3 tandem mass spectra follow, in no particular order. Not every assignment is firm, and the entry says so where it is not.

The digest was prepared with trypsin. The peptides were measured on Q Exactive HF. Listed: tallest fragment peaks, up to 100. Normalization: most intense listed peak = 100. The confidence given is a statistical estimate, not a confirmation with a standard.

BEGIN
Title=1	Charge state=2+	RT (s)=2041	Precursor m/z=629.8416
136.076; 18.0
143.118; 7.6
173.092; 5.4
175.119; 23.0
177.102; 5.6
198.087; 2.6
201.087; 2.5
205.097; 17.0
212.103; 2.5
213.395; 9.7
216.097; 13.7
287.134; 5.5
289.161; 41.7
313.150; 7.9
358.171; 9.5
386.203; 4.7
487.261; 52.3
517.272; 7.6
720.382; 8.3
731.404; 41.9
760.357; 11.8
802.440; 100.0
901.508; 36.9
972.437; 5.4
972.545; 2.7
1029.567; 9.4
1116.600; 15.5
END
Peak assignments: y1 +R (175.119), y2 +N (289.161), y4 +IN(+0.98) (517.272), y6 +TI (731.404), y7 +A (802.440), y8 +V (901.508), y9 +A (972.545), y10 +G (1029.567), y11 +S (1116.600), b4 (287.134), b5 +A (358.171), b3-H2O (212.103), internal-AT (173.092), internal-ASG-H2O (198.087), internal-ASG (216.097)
Match: AASGAVATIIN(+0.98)NR (0.95)
Chemical formula: C52H91N17O19 | Observed mass: 1257.669 Da

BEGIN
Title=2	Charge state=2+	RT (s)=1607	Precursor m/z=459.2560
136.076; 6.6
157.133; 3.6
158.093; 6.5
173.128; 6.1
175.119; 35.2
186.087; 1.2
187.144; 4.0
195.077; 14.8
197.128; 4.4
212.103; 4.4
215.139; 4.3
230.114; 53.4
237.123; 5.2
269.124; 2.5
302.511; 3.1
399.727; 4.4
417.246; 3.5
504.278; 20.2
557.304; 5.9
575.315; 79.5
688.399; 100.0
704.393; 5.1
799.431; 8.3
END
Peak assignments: y1 +R (175.119), y3 +LQ(+0.98) (417.246), y4 +S (504.278), y5 +A (575.315), y6 +I (688.399), b2 +TQ (230.114), y1-NH3 (158.093), y5-H2O (557.304), y7-NH3 (799.431), y7-H2O 2+ (399.727), b2-H2O (212.103)
Match: TQIASLQ(+0.98)R (0.98)
Chemical formula: C38H68N12O14 | Observed mass: 916.497 Da

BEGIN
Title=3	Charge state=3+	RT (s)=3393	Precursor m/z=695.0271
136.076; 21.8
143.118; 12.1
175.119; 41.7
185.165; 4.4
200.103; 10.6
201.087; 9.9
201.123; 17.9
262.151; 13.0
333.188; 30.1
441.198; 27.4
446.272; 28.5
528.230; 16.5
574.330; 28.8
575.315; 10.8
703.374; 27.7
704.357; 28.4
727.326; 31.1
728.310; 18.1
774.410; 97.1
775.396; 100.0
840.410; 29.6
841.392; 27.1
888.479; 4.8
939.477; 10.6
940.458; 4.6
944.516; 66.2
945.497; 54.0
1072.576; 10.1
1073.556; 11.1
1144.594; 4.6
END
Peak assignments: y1 +R (175.119), y2 +S (262.151), y3 +A (333.188), y4 +L (446.272), y5 +Q(+0.98) (575.315), y6 +E (704.357), y7 +A (775.396), y8 +I (888.479), y9 +G (945.497), y10 +Q (1073.556), y11 +A (1144.594), b5 (528.230), b7 +AQ (727.326), b8 +L (840.410), b9 +V (939.477), internal-AQ (200.103), internal-AE (201.087), internal-PDLD (441.198)
Match: SPDLDAQLVAQGIAEQ(+0.98)LASR (0.70); else SPDLDAQLVAQ(+0.98)GIAEQLASR (0.15)
The fragments leave the site open.
Observed mass: 2082.059 Da